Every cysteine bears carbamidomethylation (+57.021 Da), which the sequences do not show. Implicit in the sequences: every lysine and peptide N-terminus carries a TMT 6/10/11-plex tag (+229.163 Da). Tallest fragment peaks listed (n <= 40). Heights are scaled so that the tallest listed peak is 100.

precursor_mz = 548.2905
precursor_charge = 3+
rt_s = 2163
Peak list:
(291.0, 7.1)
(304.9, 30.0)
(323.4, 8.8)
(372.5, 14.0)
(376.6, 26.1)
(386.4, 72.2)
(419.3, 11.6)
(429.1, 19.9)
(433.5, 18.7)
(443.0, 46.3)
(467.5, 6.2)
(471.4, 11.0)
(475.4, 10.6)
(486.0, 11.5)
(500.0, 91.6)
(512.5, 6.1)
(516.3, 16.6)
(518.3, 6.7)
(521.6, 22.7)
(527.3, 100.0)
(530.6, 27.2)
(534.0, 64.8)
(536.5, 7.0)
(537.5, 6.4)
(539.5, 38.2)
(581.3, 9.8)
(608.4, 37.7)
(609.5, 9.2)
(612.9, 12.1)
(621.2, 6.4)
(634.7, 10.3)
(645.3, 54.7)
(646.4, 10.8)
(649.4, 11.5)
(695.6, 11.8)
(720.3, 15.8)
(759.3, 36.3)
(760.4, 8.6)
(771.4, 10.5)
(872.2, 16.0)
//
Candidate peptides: {"LQHYINPEPM[Oxidation]R": 0.99}
Modifications: oxidation on M10 | Calculated mass: 1641.8500 Da | Mass error: -0.2 ppm | Matched intensity: 54% | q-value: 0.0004 | Protein's organism: Homo sapiens | Measured neutral mass: 1641.850 Da | Residues whose order the peaks leave open: L1-Q2, P7-E8, P9-R11
Assigned peaks: y3 = 419.3, y5 = 645.3, y5++ = 323.4, y6 = 759.3, y7 = 872.2, y8++ = 518.3, b2 = 471.4, b3 = 608.4, b3++ = 304.9, b4 = 771.4, b4++ = 386.4, b5++ = 443.0, b6++ = 500.0, b8++ = 612.9, b7-H2O++ = 539.5, b3 isotope = 609.5, y5 isotope = 646.4, y6 isotope = 760.4

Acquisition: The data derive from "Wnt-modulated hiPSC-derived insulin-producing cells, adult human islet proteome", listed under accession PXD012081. The sample is from Homo sapiens. Sample conditions: run type: fraction series; material: hiPSC-derived pancreatic endocrine cells and adult pancreatic islets (mixed in TMT pool); extract: basic pH reversed-phase peptide fraction. Enzyme: trypsin. These are CID spectra acquired on Orbitrap Fusion. Fragment tolerance: 0.5 m/z.